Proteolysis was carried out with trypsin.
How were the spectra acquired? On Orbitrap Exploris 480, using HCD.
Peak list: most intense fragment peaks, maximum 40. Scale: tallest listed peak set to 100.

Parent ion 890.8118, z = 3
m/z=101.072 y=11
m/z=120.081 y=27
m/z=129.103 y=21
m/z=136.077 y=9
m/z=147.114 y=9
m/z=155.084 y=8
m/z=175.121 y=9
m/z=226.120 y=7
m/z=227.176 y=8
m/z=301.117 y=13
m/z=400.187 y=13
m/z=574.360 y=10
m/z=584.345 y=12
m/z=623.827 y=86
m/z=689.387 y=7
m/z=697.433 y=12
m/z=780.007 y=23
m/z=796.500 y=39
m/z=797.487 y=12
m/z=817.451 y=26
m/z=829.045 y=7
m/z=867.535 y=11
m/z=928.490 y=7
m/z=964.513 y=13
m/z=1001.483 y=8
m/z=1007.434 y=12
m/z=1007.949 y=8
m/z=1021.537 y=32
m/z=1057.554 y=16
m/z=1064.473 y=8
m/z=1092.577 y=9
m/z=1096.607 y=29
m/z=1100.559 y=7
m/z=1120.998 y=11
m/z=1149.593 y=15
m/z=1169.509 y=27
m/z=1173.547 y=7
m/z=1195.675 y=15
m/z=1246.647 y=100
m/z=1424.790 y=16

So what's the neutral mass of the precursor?
The value is 2669.414 Da, the product of (m/z − 1.00728) and 3.

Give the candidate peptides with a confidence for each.
1. KNLDLLVANDVTQPGAGFGADTNIVK - very high

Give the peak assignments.
101.072 is Q immonium, 120.081 is F immonium, 129.103 is y1-H2O, 147.114 is y1, 155.084 is int. PG, 226.120 is b2-NH3, 227.176 is int. LL, 301.117 is int. AND, 400.187 is int. VAND, 574.360 is y5, 584.345 is b5, 623.827 is y13++, 689.387 is y6, 697.433 is b6, 796.500 is b7, 817.451 is y8, 867.535 is b8, 964.513 is y9, 1021.537 is y10, 1092.577 is y11, 1096.607 is b10, 1149.593 is y12, 1195.675 is b11, 1246.647 is y13, 1424.790 is b13

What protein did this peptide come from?
Coenzyme A biosynthesis bifunctional protein CoaBC (coaBC, A0A1M6BQP6, Desulfofundulus thermosubterraneus), residues 341 to 366.